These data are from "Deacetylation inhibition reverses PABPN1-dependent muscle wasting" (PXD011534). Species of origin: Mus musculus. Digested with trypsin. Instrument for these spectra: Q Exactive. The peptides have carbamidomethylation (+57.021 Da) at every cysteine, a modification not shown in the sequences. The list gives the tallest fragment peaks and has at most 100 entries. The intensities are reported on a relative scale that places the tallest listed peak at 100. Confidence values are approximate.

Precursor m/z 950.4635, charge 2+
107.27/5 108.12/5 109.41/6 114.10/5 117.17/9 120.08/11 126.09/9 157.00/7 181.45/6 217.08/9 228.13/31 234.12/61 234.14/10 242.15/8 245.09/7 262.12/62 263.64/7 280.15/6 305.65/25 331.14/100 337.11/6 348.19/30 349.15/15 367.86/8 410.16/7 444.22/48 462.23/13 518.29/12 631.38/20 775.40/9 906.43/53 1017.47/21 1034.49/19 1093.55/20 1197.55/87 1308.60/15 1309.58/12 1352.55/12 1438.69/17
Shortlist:
- NFSLLQYQCDLK[Acetyl]NSK [high, 99%]
PTMs: acetylation on K12
Formula: C83H130N22O27S
Calculated mass: 1898.9196 Da
Mass error: -3.8 ppm
Explained intensity: 74%
Bonds covered: 10 of 14
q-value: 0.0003
Fragment assignments:
F immonium 120.08
K(ac)-NH3 immonium 126.09
a2 234.12
y2 234.14
internal LQ 242.15
b2-NH3 245.09
b2 262.12
b3-H2O 331.14
y3 348.19
b3 349.15
b4-H2O 444.22
b4 462.23
y4 518.29
y5 631.38
y7 906.43
y8-NH3 1017.47
y8 1034.49
y9 1197.55
y11 1438.69